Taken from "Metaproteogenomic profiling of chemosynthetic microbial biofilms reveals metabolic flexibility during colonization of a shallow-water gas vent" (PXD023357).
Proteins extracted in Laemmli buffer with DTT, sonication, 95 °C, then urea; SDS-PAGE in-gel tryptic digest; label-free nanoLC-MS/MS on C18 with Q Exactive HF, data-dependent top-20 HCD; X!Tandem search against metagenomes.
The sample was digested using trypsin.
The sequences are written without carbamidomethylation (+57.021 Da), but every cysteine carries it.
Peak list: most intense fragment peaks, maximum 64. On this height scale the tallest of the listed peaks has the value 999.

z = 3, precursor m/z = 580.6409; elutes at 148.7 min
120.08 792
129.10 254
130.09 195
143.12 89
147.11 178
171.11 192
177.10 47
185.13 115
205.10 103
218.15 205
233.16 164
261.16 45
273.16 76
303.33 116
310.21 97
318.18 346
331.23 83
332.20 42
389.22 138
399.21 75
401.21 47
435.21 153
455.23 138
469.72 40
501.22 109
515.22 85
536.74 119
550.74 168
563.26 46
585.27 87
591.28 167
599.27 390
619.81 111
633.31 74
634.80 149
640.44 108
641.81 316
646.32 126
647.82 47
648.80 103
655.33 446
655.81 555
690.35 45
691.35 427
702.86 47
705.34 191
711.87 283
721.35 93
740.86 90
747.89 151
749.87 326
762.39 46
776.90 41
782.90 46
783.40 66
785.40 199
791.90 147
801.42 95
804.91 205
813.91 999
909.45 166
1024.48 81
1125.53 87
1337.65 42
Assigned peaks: -
Proposed peptide: no confident match
Neutral mass: 1738.901 Da